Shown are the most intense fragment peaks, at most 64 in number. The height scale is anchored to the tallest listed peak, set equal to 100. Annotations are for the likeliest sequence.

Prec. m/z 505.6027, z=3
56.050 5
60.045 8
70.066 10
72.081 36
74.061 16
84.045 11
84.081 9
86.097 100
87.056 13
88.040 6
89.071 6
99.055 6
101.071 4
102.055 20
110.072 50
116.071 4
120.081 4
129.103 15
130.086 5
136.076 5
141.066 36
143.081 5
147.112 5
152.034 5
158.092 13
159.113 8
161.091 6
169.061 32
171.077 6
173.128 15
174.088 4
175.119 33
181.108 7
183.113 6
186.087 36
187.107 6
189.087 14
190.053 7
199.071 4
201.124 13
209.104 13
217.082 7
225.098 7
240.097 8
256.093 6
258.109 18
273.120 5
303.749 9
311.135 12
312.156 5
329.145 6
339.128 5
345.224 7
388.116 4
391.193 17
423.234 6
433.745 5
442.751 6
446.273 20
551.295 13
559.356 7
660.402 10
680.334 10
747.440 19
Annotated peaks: 60.045 -> imm S | 72.081 -> imm V | 74.061 -> imm T | 86.097 -> imm L/I | 87.056 -> imm N | 110.072 -> imm H | 158.092 -> a2 | 159.113 -> internal SV-CO | 161.091 -> internal ST-CO | 169.061 -> b2-NH3 | 171.077 -> internal ST-H2O | 175.119 -> y1 | 181.108 -> internal AH-CO | 186.087 -> b2 | 187.107 -> internal SV | 189.087 -> internal ST | 209.104 -> internal AH | 225.098 -> internal HS | 256.093 -> b3-NH3 | 273.120 -> b3 | 345.224 -> y3 | 433.745 -> y8-H2O²⁺ | 442.751 -> y8²⁺ | 446.273 -> y4 | 559.356 -> y5 | 660.402 -> y6 | 747.440 -> y7
Proposed sequence: ANSTSVAHSTITGIR, probability 99%
Modified residues: none; Formula: C62H107N21O23; Calculated monoisotopic mass: 1513.7849 Da; Error: +0.9 ppm; Order not fixed by the main ion series: A1-N2, T4-A7, G13-I14

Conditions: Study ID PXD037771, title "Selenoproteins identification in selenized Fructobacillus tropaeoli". Origin (species): Fructobacillus tropaeoli. Sample conditions: strain: CRL 2034; material: cell-free extract; medium: MRSf; time: 24 h growth; extract: size-exclusion chromatography selenium peak fraction, trypsin digest. The digestion used trypsin. The mass spectrometer used was Q Exactive HF, with HCD as the fragmentation method.